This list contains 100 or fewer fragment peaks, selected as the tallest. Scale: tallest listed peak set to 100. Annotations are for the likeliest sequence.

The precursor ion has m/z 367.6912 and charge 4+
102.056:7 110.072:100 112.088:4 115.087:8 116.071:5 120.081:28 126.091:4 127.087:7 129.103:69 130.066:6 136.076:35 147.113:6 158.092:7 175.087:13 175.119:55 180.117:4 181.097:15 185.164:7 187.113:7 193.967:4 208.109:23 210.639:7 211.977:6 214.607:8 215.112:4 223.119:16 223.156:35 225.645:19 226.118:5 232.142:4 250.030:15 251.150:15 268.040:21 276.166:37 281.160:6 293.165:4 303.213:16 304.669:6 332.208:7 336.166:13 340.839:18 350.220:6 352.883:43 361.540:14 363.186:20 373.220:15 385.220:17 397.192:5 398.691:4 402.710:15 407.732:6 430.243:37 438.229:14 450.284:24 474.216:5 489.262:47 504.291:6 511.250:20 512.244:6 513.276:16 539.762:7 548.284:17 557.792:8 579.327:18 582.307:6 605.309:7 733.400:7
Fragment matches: 175.119 = y_1+ +R, 276.166 = y_2+ +T, 373.220 = y_3+ +P, 187.113 = y_3++, 430.243 = y_4+ +G, 407.732 = y_7++ +RLD, 489.262 = y_8++ +Y, 557.792 = y_9++ +H, 226.118 = b_2+ +QP, 158.092 = y_1-NH3+, 208.109 = b_2-H2O+, 336.166 = b_3-H2O+, 474.216 = b_4-NH3+, 397.192 = b_6-NH3++, 511.250 = b_8-NH3++, 539.762 = b_9-NH3++, 363.186 = parent-H2O++++, 385.220 = int(RLD), 548.284 = int(YRLD), 110.072 = Imm-H, 112.088 = Imm-R-NH3, 136.076 = Imm-Y
Peptide: QPQHYRLDGPTR (99%)
Mods: none; Elemental formula: C63H98N22O19; Monoisotopic mass: 1466.7379 Da; Precursor mass error: -1.5 ppm; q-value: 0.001; Neutral mass: 1466.736 Da; Order taken from the database: Q1-P2, R6-D8

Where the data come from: Digestion: trypsin. These are HCD spectra acquired on Q Exactive.